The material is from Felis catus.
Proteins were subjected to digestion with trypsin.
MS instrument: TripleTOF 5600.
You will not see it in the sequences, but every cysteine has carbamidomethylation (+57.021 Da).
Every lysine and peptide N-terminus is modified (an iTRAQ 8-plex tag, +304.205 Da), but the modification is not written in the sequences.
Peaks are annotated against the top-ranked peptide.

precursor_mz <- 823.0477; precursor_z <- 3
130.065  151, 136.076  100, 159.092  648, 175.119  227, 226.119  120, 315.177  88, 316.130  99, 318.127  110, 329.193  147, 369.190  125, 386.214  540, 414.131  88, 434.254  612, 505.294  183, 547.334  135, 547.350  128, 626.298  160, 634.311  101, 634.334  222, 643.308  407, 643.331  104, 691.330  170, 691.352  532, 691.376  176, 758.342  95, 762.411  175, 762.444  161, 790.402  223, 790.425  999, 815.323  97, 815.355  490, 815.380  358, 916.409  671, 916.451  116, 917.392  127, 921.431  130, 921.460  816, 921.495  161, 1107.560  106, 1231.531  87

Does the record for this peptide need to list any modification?
No, nothing to report.

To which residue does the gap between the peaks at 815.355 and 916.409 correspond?
The gap equals 101.054 and corresponds to threonine (T), which has a residue mass of 101.048.

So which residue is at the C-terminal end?
That is arginine (R).

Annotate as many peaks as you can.
175.12: y1 +R, 329.19: y3 +PG, 386.21: y4 +G, 643.31: y6 +QE, 758.34: y7 +D, 815.36: y8 +G, 916.41: y9 +T, 1231.53: y12 +DSL, 917.39: y17²⁺, 434.25: b1 +E, 505.29: b2 +A, 634.33: b3 +E, 691.35: b4 +G, 790.43: b5 +V, 921.46: b6 +M, 1107.56: b7 +W, 369.19: y4-NH3, 626.30: y6-NH3, 316.13: internal WE, 318.13: internal MW, 159.09: immonium W

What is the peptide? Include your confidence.
EAEGVMWEDSLTGDQEGPGR
How sure: confident, 99%

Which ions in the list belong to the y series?
y1, y3, y4, y6, y7, y8, y9, y12 and y17.

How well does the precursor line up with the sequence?
The computed m/z is 823.0498; the error is therefore -2.6 ppm.

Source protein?
Ribonuclease (RNASEH2A, A0ABI8AS45), residues 249 to 268.